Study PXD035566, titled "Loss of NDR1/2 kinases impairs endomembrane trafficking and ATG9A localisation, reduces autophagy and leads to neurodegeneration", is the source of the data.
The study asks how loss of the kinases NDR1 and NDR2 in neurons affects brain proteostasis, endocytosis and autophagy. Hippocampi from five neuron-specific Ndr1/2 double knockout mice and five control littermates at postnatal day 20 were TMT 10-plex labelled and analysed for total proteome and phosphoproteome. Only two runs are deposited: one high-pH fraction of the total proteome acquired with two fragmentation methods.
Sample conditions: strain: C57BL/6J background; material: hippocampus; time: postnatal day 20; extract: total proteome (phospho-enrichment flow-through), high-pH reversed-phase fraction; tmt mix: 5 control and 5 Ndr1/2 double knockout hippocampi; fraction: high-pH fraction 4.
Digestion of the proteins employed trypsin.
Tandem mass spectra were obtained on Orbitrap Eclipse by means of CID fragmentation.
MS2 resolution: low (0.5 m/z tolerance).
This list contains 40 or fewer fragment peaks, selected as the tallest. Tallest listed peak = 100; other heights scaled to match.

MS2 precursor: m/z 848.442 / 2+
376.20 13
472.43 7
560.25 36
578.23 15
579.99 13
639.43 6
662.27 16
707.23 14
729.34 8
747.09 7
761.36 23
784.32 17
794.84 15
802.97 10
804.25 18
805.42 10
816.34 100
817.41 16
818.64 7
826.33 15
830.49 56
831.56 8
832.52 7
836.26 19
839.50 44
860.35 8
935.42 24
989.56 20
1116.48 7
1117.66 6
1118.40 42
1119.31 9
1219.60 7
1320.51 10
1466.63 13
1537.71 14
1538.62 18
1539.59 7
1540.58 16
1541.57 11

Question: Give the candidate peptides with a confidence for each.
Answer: (+229.16)-SC(+57.02)GQVVEEW(+15.99)K(+229.16) [fairly high]

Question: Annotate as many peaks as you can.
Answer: 376.20 -> y1 | 578.23 -> y2 | 707.23 -> y3 | 836.26 -> y4 | 935.42 -> y5 | 1219.60 -> y8 | 662.27 -> b4 | 761.36 -> b5 | 860.35 -> b6 | 989.56 -> b7 | 1118.40 -> b8 | 1320.51 -> b9 | 560.25 -> y2-H2O | 839.50 -> precursor-H2O^2 | 1119.31 -> b8 isotope